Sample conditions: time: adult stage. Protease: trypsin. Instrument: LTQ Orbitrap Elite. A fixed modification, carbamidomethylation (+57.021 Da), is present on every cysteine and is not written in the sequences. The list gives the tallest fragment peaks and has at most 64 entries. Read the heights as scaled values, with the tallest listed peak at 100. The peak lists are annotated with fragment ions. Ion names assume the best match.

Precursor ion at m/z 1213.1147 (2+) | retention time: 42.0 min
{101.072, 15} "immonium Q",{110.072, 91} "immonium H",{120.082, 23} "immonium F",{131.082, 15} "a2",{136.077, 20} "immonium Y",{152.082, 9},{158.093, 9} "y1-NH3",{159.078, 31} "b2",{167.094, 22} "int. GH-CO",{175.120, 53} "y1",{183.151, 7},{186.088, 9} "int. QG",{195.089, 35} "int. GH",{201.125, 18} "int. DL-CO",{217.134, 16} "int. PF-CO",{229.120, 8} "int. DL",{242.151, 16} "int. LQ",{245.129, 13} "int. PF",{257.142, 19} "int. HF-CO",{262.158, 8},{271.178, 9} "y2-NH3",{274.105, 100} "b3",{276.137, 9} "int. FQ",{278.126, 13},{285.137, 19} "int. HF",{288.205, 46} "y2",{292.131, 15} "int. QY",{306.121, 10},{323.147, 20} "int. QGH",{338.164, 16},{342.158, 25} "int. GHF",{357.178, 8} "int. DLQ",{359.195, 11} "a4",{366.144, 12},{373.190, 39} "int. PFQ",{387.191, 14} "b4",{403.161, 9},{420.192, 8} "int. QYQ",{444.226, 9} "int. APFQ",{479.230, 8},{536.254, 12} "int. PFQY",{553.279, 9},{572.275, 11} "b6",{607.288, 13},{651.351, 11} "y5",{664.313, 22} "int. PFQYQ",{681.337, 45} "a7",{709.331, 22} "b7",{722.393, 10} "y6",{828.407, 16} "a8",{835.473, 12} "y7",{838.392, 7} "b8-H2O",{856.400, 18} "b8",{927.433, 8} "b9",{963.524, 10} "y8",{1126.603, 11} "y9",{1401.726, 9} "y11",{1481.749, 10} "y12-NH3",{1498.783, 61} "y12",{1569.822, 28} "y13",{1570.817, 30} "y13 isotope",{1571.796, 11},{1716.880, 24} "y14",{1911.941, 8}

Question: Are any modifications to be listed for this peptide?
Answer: Modifications to report: none.

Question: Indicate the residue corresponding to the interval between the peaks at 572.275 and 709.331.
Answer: The peaks are 137.056 apart, matching histidine (H) with residue mass 137.059.

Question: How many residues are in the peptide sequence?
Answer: It contains 21 residues.

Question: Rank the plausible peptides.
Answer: SADLQGHFAPFQYQLASFEIR, probability 99%

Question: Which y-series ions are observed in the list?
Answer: y1, y2, y5, y6, y7, y8, y9, y11, y12, y13 and y14.

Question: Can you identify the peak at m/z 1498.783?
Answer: That's y12 at m/z 1498.783, in other words the last 12 residues (PFQYQLASFEIR), charge 1+.